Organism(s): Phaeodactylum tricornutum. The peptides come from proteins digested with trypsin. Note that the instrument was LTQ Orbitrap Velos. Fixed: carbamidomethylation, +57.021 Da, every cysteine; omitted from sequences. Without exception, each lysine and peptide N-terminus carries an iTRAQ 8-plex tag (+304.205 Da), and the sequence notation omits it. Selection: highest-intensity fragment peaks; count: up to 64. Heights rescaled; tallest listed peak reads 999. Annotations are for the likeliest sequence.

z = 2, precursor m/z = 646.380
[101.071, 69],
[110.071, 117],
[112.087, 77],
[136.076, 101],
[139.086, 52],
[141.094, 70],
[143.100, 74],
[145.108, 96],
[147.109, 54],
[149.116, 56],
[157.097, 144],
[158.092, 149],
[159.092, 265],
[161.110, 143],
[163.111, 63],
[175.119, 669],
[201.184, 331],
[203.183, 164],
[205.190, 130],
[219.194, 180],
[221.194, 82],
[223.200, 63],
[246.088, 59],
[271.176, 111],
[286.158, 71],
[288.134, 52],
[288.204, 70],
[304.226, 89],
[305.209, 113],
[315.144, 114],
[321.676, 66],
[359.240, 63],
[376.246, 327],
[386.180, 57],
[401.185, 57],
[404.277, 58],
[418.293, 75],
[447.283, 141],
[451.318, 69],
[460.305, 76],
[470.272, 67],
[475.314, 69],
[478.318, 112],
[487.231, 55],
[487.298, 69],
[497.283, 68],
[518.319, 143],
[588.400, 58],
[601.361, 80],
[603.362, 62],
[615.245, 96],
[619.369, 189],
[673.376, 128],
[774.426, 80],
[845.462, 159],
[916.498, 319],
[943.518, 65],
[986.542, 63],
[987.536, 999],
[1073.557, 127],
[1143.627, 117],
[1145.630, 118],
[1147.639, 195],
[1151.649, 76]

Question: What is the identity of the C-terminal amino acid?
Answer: Residue: arginine (R).

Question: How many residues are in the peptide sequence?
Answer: It has 9 residues.

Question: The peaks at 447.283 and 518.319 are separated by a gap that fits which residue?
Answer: The distance between the peaks is 71.036, which fits the residue mass of alanine (A), 71.037.

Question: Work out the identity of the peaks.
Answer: 175.119 [y(1)+] | 288.204 [y(2)+] | 359.240 [y(3)+] | 487.298 [y(4)+] | 673.376 [y(5)+] | 774.426 [y(6)+] | 845.462 [y(7)+] | 916.498 [y(8)+] | 376.246 [b(1)+] | 447.283 [b(2)+] | 518.319 [b(3)+] | 619.369 [b(4)+] | 158.092 [y(1)-NH3+] | 271.176 [y(2)-NH3+] | 470.272 [y(4)-NH3+] | 601.361 [b(4)-H2O+] | 986.542 [b(7)-H2O+] | 288.134 [internal TW] | 315.144 [internal WQ] | 386.180 [internal WQA] | 487.231 [internal ATWQ] | 101.071 [Imm-Q] | 112.087 [Imm-R-NH3] | 159.092 [Imm-W]

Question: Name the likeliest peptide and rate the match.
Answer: AAATWQALR (very likely, 90%)